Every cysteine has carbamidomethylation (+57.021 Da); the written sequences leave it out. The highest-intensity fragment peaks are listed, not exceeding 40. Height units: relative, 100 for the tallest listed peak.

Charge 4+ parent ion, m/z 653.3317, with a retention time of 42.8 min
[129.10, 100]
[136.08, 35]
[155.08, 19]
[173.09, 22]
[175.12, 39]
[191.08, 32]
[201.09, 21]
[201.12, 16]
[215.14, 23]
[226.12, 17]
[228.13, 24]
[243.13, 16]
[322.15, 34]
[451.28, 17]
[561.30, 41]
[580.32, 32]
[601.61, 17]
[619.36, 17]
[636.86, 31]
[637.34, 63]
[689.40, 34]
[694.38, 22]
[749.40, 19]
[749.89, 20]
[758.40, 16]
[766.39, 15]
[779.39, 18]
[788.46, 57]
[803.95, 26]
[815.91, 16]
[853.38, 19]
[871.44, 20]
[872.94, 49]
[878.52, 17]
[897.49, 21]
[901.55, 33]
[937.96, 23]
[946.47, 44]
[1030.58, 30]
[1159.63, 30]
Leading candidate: EALNYKFNDQDIEEIVKEKER (99%)
Elemental formula: C114H180N30O40; Error: +0.1 ppm; Bond coverage: 15 of 20; Protein: RNA polymerase-associated protein RTF1 homolog (RTF1, Q92541); Species: Homo sapiens; Order not shown by the fragments: E1-A2, N4-K6, E18-E20
Identified fragments:
[129.10, 100] "unknown"
[136.08, 35] "immonium Y"
[155.08, 19] "unknown"
[173.09, 22] "a2"
[175.12, 39] "y1"
[191.08, 32] "unknown"
[201.09, 21] "b2"
[201.12, 16] "unknown"
[215.14, 23] "internal IE-CO"
[226.12, 17] "unknown"
[228.13, 24] "internal LN"
[243.13, 16] "internal IE"
[322.15, 34] "unknown"
[451.28, 17] "y7++"
[561.30, 41] "y4"
[580.32, 32] "y9++"
[601.61, 17] "unknown"
[619.36, 17] "unknown"
[636.86, 31] "y10++"
[637.34, 63] "unknown"
[689.40, 34] "y5"
[694.38, 22] "y11++"
[749.40, 19] "y12-H2O++"
[749.89, 20] "y12-NH3++"
[758.40, 16] "y12++"
[766.39, 15] "y18+++"
[779.39, 18] "unknown"
[788.46, 57] "y6"
[803.95, 26] "unknown"
[815.91, 16] "y13++"
[853.38, 19] "unknown"
[871.44, 20] "unknown"
[872.94, 49] "y14++"
[878.52, 17] "unknown"
[897.49, 21] "unknown"
[901.55, 33] "y7"
[937.96, 23] "y15-NH3++"
[946.47, 44] "y15++"
[1030.58, 30] "y8"
[1159.63, 30] "y9"

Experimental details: Species sampled: Homo sapiens. Sample details: clinical group: histologically normal; time: fetal; material: testis; extract: basic reversed-phase peptide fractionation; method: basic reversed-phase fractionation, LTQ Orbitrap Elite; fraction: 22. Protein cleavage by trypsin. How were the ions fragmented? By HCD.